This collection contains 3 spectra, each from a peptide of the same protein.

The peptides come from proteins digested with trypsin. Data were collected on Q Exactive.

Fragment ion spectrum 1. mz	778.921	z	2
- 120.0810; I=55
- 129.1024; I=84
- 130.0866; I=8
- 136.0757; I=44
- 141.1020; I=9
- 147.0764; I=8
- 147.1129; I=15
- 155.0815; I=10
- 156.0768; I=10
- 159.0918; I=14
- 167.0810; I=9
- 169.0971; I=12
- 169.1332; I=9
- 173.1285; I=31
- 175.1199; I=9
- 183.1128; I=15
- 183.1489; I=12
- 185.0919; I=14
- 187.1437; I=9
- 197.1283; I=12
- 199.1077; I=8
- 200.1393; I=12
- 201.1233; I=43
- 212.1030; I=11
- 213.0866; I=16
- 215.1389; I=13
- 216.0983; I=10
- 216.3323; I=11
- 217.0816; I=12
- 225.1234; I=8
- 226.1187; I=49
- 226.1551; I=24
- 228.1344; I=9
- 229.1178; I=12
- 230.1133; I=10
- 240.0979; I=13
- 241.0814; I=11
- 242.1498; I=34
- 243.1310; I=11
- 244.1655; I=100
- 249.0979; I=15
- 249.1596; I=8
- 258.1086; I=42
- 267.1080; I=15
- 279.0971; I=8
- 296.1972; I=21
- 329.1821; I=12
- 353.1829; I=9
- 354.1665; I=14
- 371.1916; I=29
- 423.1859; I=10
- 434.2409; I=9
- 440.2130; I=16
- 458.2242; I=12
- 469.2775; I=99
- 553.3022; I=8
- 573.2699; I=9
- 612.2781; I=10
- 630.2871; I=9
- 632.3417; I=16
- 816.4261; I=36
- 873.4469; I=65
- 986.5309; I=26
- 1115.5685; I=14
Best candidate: LSIQELGPSYPQPK
Confidence: 99%
Lower-ranked matches: n/a
Marked peaks:
129.1024 y1-H2O
130.0866 y1-NH3
136.0757 imm. Y
147.1129 y1
155.0815 internal GP
167.0810 internal PS-H2O
173.1285 a2
183.1128 b2-H2O
185.0919 internal PS
201.1233 b2
226.1187 internal PQ
226.1551 y2-H2O
230.1133 internal QE-CO
240.0979 internal QE-H2O
242.1498 internal IQ
244.1655 y2
258.1086 internal QE
296.1972 b3-H2O
329.1821 internal SIQ
353.1829 internal IQE-H2O
371.1916 internal IQE
458.2242 internal SIQE
469.2775 y4
553.3022 b5-H2O
573.2699 internal PSYPQ
632.3417 y5
816.4261 y7
873.4469 y8
986.5309 y9
1115.5685 y10

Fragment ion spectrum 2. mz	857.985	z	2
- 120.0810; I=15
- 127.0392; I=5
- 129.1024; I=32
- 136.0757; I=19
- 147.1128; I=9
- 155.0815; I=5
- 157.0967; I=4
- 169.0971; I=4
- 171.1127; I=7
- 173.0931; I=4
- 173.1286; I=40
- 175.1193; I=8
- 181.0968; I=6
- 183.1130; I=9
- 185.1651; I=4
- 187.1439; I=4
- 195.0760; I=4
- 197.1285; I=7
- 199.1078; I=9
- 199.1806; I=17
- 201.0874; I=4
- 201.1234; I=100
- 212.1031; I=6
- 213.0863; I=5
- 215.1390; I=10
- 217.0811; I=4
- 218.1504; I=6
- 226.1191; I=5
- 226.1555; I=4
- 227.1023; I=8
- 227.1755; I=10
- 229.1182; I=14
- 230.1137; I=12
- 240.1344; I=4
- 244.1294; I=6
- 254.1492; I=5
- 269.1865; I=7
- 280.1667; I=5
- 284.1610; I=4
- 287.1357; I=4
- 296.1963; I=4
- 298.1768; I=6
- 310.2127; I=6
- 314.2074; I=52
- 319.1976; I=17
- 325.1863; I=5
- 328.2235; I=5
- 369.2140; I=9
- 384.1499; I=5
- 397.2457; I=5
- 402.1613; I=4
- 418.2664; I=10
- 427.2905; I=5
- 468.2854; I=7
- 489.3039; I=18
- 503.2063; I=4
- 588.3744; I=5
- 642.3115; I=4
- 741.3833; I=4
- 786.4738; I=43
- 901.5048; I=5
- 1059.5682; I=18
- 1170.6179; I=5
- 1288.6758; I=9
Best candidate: TVIITQGTDPTVAVTAK
Confidence: 99%
Lower-ranked matches: n/a
Marked peaks:
129.1024 y1-H2O
147.1128 y1
155.0815 internal TA-H2O
171.1127 internal VA
173.0931 internal TA
173.1286 a2
181.0968 internal PT-H2O
183.1130 b2-H2O
187.1439 internal IT-CO
197.1285 internal IT-H2O
199.1078 internal PT
199.1806 internal II-CO
201.1234 b2
212.1031 internal TQ-H2O
213.0863 internal DP
215.1390 internal IT
217.0811 internal TD
218.1504 y2
227.1755 internal II
230.1137 internal TQ
280.1667 internal PTV-H2O
287.1357 internal TQG
296.1963 b3-H2O
298.1768 internal PTV
310.2127 internal IIT-H2O
314.2074 b3
319.1976 y3
328.2235 internal IIT
369.2140 internal PTVA
402.1613 internal QGTD
418.2664 y4
427.2905 b4
468.2854 internal PTVAV
489.3039 y5
588.3744 y6
786.4738 y8
901.5048 y9
1059.5682 y11
1288.6758 y13

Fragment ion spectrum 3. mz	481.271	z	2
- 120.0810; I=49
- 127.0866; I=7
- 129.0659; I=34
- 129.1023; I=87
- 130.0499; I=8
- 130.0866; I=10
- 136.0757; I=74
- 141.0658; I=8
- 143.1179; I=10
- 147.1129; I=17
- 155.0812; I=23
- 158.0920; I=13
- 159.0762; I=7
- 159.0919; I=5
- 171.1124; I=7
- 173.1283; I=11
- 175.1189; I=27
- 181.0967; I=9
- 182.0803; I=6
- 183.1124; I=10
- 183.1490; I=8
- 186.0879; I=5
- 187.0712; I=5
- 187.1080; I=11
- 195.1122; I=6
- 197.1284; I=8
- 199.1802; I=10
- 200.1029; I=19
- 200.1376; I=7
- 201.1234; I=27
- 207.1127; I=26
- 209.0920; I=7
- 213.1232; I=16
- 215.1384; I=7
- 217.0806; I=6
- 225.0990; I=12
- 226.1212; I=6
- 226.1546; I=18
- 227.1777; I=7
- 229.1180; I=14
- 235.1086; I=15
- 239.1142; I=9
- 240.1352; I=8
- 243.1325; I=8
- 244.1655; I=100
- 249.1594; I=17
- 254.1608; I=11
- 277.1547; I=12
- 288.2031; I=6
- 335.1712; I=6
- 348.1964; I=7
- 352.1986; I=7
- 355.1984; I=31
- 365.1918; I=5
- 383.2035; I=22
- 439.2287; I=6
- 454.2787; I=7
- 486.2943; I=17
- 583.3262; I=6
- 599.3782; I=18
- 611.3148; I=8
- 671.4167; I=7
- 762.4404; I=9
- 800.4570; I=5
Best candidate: GAAYILEPK
Confidence: 99%
Lower-ranked matches: n/a
Marked peaks:
129.0659 b2
129.1023 y1-H2O
130.0866 y1-NH3
136.0757 imm. Y
147.1129 y1
200.1029 b3
226.1546 y2-H2O
244.1655 y2
355.1984 y3-H2O
486.2943 y4
599.3782 y5
762.4404 y6

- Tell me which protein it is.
  Adenosine kinase (AA0117_g4449, A0A177DI48, Alternaria alternata).

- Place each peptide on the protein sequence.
  GAAYILEPK (71-79), TVIITQGTDPTVAVTAK (257-273), LSIQELGPSYPQPK (330-343).

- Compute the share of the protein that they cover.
  40 of 348 residues, which is 11%.